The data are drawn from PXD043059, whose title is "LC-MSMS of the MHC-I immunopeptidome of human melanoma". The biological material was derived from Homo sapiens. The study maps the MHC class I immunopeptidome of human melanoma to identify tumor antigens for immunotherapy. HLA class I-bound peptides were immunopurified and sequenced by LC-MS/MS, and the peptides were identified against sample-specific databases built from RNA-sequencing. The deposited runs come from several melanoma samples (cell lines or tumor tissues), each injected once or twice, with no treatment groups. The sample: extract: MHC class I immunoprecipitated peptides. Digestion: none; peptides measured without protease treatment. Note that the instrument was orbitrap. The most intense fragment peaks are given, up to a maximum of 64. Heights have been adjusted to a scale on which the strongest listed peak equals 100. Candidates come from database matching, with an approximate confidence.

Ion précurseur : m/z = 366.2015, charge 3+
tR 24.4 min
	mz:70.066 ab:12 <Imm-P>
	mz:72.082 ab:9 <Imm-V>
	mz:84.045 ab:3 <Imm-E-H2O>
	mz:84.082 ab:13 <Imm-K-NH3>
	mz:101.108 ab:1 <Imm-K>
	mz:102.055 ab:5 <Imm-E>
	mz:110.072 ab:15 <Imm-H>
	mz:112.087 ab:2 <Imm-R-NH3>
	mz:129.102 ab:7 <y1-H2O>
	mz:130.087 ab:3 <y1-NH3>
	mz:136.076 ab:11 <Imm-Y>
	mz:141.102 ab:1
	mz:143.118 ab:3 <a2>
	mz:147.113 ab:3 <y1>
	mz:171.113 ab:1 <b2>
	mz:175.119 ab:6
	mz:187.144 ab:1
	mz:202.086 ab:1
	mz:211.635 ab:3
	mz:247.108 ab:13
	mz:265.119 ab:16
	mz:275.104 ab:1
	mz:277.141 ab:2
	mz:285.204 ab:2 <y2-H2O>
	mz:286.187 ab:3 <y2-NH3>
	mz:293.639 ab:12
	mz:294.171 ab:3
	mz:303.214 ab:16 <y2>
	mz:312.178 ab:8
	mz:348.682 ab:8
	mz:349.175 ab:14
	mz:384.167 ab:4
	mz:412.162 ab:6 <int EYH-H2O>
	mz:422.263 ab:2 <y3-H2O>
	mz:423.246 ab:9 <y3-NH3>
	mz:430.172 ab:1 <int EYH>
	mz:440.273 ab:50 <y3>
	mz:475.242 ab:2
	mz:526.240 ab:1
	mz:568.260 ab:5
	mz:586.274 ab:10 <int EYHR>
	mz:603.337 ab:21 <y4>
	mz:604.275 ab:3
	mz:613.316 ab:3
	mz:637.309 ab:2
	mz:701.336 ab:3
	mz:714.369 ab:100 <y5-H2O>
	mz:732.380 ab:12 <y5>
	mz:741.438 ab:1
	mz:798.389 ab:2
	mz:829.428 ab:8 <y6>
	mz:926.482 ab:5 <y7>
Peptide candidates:
* VAPPEYHRK - 0.99
Modifications: none; Formula: C50H77N15O13; Mass error: +0.1 ppm; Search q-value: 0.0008; Protein: Mortality factor 4-like protein 1 (MORF4L1, Q9UBU8); Observed mass: 1095.583 Da; Residues the ladder does not order: V1-A2